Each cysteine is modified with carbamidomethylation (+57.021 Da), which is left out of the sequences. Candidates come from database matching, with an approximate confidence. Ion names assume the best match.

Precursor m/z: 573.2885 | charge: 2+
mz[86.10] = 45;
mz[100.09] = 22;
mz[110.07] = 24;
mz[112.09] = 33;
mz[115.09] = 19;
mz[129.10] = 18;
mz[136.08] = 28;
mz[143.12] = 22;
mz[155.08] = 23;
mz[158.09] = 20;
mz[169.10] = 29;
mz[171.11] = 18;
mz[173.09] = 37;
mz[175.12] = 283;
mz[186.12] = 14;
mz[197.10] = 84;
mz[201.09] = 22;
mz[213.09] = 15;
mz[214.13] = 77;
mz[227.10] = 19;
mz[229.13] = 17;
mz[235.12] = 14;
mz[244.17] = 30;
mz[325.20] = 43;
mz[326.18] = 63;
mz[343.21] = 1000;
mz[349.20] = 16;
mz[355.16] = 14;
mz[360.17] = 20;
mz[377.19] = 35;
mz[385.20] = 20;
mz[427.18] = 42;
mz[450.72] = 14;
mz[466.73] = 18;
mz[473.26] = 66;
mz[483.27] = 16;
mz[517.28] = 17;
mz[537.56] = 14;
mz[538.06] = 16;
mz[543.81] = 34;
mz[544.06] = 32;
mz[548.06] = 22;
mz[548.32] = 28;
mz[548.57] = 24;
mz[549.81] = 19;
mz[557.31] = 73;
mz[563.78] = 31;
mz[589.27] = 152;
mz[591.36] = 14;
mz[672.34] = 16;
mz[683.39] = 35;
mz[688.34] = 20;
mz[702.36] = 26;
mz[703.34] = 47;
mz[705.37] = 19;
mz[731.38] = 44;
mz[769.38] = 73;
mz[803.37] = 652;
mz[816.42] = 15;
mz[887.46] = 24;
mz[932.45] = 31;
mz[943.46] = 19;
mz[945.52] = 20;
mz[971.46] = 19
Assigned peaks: 175.12 [y1 +R]; 343.21 [y3 +PA]; 557.31 [y5 +VD]; 672.34 [y6 +D]; 769.38 [y7 +P]; 385.20 [y7²⁺]; 932.45 [y8 +Y]; 466.73 [y8²⁺]; 214.13 [b2 +GR]; 377.19 [b3 +Y]; 589.27 [b5 +PD]; 688.34 [b6 +V]; 803.37 [b7 +D]; 450.72 [b8²⁺ +P]; 971.46 [b9 +A]; 158.09 [y1-NH3]; 229.13 [y2-NH3]; 325.20 [y3-H2O]; 326.18 [y3-NH3]; 197.10 [b2-NH3]; 360.17 [b3-NH3]; 349.20 [a3]; 943.46 [a9]; 169.10 [internal PA]; 213.09 [internal PD]; 427.18 [internal PDVD]; 112.09 [R-NH3 immonium]; 136.08 [Y immonium]
Leading candidate: GRYPDVDPAR
Match confidence: 0.99
Mods: none
Monoisotopic mass: 1144.5625 Da
Precursor error: -0.1 ppm
Intensity explained: 76%
Backbone bonds with an ion: 8 of 9
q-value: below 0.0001
Organism: Frankia alni
Precursor neutral mass: 1144.562 Da
Residues the ladder does not order: G1-R2

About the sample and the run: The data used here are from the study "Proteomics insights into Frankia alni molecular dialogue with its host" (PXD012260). The sample derives from Frankia alni ACN14a. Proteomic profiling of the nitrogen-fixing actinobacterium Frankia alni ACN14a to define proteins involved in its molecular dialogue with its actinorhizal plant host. Digestion protease: trypsin. Instrument: Q Exactive.